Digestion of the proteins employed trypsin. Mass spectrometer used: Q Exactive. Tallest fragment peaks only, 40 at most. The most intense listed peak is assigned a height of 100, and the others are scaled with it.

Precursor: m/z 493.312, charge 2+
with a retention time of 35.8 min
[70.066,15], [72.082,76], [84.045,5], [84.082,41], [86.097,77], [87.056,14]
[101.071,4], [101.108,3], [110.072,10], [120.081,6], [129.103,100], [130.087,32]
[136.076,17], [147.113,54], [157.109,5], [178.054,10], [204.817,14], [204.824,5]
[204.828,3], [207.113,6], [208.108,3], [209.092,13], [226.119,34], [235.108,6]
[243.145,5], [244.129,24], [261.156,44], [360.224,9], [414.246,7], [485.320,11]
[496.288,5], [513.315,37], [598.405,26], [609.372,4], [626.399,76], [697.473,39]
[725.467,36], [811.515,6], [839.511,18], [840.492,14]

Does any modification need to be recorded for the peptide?
No.

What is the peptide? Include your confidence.
RSLGVIVNK (prob. 0.99)

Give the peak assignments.
V immonium 72.082, K-NH3 immonium 84.082, L/I immonium 86.097, N immonium 87.056, K immonium 101.108, y(1)-H2O 129.103, y(1)-NH3 130.087, y(1) 147.113, y(2)-H2O 243.145, y(2)-NH3 244.129, y(2) 261.156, y(3) 360.224, b(4) 414.246, a(5) 485.320, b(5)-NH3 496.288, b(5) 513.315, a(6) 598.405, b(6)-NH3 609.372, b(6) 626.399, a(7) 697.473, b(7) 725.467, a(8) 811.515, b(8) 839.511